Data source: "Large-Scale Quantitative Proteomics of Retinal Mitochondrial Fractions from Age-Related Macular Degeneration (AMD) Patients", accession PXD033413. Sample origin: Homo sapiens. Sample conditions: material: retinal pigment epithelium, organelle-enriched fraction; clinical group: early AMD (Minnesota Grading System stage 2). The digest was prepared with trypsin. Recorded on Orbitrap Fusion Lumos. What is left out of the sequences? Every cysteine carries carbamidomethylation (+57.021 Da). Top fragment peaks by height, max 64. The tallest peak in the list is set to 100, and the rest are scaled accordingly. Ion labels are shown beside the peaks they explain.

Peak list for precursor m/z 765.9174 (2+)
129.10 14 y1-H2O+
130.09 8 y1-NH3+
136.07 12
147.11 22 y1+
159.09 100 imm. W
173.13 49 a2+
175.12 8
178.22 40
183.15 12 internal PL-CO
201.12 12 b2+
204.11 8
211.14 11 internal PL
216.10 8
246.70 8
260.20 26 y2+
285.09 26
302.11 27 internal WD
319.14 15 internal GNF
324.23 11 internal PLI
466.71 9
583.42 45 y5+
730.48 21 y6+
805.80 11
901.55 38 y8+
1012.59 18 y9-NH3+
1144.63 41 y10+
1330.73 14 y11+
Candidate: SLWDQGNFPLIIK
Posterior probability: 99%
Modified residues: none; Formula: C73H111N17O19; Calculated monoisotopic mass: 1529.8242 Da; Error: -2.6 ppm; Share of listed intensity explained: 79%; Bonds covered: 7 of 12; Protein: T-cell surface glycoprotein CD4 (CD4, P01730); Residues: 85-97; Neutral mass: 1529.820 Da